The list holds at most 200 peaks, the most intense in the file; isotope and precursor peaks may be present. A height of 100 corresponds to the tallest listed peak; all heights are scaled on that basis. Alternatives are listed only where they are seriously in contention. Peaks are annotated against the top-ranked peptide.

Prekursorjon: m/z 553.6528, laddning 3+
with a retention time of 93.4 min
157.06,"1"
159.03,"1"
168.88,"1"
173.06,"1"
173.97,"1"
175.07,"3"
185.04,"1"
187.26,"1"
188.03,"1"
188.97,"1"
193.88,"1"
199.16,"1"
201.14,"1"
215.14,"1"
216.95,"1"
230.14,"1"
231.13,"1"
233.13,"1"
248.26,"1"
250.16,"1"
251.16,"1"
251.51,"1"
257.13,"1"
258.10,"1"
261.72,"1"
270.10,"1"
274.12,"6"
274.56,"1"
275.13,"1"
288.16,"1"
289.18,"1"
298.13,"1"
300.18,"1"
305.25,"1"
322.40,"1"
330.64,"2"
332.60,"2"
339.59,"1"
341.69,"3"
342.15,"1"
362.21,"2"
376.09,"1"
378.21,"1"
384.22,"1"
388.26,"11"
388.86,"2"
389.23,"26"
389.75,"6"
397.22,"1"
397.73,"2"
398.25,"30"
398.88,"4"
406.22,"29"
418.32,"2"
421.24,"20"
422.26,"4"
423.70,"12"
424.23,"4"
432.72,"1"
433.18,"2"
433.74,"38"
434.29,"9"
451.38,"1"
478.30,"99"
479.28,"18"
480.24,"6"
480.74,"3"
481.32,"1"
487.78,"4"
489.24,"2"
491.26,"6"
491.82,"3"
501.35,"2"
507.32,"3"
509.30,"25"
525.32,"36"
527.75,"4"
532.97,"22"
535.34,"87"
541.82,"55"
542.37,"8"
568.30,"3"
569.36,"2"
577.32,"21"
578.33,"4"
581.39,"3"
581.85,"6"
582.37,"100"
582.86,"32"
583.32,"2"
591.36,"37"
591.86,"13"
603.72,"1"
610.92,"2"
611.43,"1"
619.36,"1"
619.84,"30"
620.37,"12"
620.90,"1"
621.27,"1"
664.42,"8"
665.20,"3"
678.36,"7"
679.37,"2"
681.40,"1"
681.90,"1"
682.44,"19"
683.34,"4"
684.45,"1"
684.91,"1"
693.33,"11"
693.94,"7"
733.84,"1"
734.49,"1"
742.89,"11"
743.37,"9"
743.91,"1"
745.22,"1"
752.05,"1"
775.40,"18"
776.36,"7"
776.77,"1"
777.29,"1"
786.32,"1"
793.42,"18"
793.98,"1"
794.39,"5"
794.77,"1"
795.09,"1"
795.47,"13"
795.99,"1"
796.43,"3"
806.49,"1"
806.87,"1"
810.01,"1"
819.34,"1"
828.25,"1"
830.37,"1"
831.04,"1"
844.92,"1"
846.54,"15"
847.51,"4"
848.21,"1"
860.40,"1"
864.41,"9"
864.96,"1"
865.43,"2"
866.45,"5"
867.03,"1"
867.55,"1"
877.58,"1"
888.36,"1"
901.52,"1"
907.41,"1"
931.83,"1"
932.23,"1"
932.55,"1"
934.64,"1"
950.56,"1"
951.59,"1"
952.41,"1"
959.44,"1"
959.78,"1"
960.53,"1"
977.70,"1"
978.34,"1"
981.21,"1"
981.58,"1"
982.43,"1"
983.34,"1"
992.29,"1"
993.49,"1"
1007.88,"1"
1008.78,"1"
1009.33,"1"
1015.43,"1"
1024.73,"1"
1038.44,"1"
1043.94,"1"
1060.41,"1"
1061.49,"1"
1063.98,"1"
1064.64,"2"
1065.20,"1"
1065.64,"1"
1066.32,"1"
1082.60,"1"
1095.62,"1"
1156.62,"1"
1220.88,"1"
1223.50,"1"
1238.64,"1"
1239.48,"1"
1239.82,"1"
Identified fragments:
- y1+ +R, 175.07
- y2+ +V, 274.12
- y3+ +F, 421.24
- y4+ +G, 478.30
- y5+ +V, 577.32
- y6+ +T, 678.36
- y7+ +D, 793.42
- y8+ +A, 864.41
- y9++ +L, 489.24
- b2+ +[TMTpro]-LY, 581.39
- b3+ +T, 682.44
- b4+ +L, 795.47
- b4++, 398.25
- b5+ +A, 866.45
- b5++, 433.74
- b6++ +D, 491.26
- b7++ +T, 541.82
- b8++ +V, 591.36
- b9++ +G, 619.84
- b10++ +F, 693.33
- b11++ +V, 742.89
- y7-H2O+, 775.40
- y7-H2O++, 388.26
- y8-H2O++, 423.70
- b3-H2O+, 664.42
- b7-H2O+, 1064.64
- b7-H2O++, 532.97
- b8-H2O++, 582.37
- b9-H2O++, 610.92
- y3+ 13C, 422.26
- y4+ 13C, 479.28
- y5+ 13C, 578.33
- y6+ 13C, 679.37
- b3+ 13C, 683.34
Candidate peptides:
1) [TMTpro]-LYTLADTVGFVR (0.99)
Formula: C71[13C]7H124N16[15N]2O21; Precursor mass error: +0.1 ppm; Explained intensity: 59%; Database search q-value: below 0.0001; Protein: GTPase HflX (hflX, A0ABY3WK06); Position in protein: 324-335; Neutral mass: 1657.937 Da; Residues the ladder does not order: L1-Y2

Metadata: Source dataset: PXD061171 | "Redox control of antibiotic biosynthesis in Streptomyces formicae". This sample is of Streptomyces formicae origin. The sample: material: whole-cell biomass; medium: SFM agar; time: 5 days growth. Cleavage enzyme: trypsin. Which instrument and fragmentation? Orbitrap Eclipse and CID. Fragment m/z values are accurate only to about 0.5.